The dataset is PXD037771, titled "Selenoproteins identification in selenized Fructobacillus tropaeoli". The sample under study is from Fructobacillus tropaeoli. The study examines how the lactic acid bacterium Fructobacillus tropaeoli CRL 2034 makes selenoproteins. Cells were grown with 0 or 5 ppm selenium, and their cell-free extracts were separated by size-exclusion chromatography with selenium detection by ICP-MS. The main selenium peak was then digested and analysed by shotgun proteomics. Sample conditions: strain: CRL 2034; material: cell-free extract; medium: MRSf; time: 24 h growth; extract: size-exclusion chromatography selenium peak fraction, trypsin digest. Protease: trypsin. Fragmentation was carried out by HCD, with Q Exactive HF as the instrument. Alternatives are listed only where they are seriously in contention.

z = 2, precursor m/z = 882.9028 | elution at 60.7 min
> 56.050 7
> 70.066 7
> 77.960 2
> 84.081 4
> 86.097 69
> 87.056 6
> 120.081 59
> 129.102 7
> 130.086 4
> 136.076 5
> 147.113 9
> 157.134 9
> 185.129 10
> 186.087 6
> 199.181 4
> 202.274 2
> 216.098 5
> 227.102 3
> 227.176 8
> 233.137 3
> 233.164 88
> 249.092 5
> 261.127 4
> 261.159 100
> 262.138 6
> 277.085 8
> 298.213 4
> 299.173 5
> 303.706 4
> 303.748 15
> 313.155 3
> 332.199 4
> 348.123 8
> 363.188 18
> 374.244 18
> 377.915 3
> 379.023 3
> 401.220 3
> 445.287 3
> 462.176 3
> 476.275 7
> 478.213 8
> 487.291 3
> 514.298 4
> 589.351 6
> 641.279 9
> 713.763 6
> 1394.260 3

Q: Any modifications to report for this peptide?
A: No.

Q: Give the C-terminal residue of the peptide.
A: The residue is lysine (K).

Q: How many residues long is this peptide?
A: 15 amino acid residues.

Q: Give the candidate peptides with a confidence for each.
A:
#1 FLLANTSDFDYDTDK	0.99

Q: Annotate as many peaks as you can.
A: 84.081 [K-NH3 immonium] | 86.097 [L/I immonium] | 87.056 [N immonium] | 120.081 [F immonium] | 129.102 [y1-H2O] | 130.086 [y1-NH3] | 136.076 [Y immonium] | 147.113 [y1] | 157.134 [int LA-CO] | 185.129 [int LA] | 186.087 [int AN] | 199.181 [int LL-CO] | 216.098 [int NT] | 227.176 [int LL] | 233.164 [a2] | 261.159 [b2] | 262.138 [y2] | 298.213 [int LLA] | 299.173 [int LAN] | 363.188 [y3] | 374.244 [b3] | 478.213 [y4] | 641.279 [y5]

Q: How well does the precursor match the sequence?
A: The calculated value is m/z 882.9018, and the resulting error is +1.2 ppm.